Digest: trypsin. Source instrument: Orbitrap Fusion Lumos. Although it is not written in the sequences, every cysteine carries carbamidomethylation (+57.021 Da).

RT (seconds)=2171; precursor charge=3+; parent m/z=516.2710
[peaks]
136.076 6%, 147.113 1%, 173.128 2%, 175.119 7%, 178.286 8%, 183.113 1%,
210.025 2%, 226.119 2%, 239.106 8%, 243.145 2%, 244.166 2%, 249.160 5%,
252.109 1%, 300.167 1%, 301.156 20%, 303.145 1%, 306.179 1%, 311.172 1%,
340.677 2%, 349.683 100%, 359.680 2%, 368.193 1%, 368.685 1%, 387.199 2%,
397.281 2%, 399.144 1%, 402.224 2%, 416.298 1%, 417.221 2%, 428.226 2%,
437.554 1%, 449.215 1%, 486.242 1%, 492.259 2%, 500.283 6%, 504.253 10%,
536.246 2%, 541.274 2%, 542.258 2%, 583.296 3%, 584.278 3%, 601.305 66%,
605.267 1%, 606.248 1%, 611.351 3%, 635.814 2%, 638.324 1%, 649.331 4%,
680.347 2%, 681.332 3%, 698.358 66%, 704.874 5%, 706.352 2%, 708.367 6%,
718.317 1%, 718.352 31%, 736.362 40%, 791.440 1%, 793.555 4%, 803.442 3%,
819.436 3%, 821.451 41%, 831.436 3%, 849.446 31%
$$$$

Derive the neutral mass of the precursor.
The neutral mass is 1545.791 Da, from (m/z − 1.00728) × 3.

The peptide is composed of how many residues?
The peptide is 13 residues long.

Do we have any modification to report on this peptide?
No, there is none to report.

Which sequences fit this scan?
YRESLSIPPSNQR - 99%

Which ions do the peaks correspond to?
| m/z | ion |
|---|---|
| 136.076 | immonium Y |
| 175.119 | y1 |
| 301.156 | y5(2+) |
| 303.145 | b2-NH3 |
| 340.677 | y6-H2O(2+) |
| 349.683 | y6(2+) |
| 359.680 | b6-H2O(2+) |
| 368.685 | b6(2+) |
| 417.221 | y3 |
| 449.215 | b3 |
| 486.242 | y4-H2O |
| 504.253 | y4 |
| 536.246 | b4 |
| 583.296 | y5-H2O |
| 584.278 | y5-NH3 |
| 601.305 | y5 |
| 649.331 | b5 |
| 680.347 | y6-H2O |
| 681.332 | y6-NH3 |
| 698.358 | y6 |
| 708.367 | a6 |
| 718.352 | b6-H2O |
| 736.362 | b6 |
| 821.451 | a7 |
| 831.436 | b7-H2O |
| 849.446 | b7 |